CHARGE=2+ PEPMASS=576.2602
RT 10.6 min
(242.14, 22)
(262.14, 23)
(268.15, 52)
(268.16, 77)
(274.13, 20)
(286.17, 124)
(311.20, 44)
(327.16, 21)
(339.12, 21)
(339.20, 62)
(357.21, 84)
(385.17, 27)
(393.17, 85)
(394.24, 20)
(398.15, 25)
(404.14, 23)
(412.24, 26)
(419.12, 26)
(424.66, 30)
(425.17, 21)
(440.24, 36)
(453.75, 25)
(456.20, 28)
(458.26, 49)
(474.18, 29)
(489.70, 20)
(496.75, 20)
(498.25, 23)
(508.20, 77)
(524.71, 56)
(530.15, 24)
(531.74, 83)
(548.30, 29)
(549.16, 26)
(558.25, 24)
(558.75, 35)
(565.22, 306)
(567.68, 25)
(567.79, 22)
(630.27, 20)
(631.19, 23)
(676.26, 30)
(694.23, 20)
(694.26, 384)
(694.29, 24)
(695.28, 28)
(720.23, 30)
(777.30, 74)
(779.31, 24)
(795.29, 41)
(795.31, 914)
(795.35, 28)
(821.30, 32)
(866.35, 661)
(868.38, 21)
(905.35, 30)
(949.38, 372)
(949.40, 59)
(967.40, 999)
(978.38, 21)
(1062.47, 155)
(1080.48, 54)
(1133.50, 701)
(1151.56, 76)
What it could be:
* ALTATEGDMDK (firm, 99%)
Calculated mass: 1150.5176 Da
Backbone bonds with an ion: 9 of 10
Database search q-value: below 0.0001
Measured neutral mass: 1150.506 Da
What each peak is:
- 262.14: y_2
- 393.17: y_3
- 508.20: y_4
- 565.22: y_5
- 694.26: y_6
- 795.31: y_7
- 398.15: y_7²⁺
- 866.35: y_8
- 967.40: y_9
- 1080.48: y_10
- 286.17: b_3
- 357.21: b_4
- 458.26: b_5
- 676.26: y_6-H2O
- 339.12: y_6-NH3²⁺
- 777.30: y_7-H2O
- 425.17: y_8-NH3²⁺
- 949.40: y_9-H2O
- 1062.47: y_10-H2O
- 531.74: y_10-H2O²⁺
- 268.16: b_3-H2O
- 339.20: b_4-H2O
- 440.24: b_5-H2O
- 419.12: int GDMD

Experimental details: Enzyme used for proteolysis: trypsin.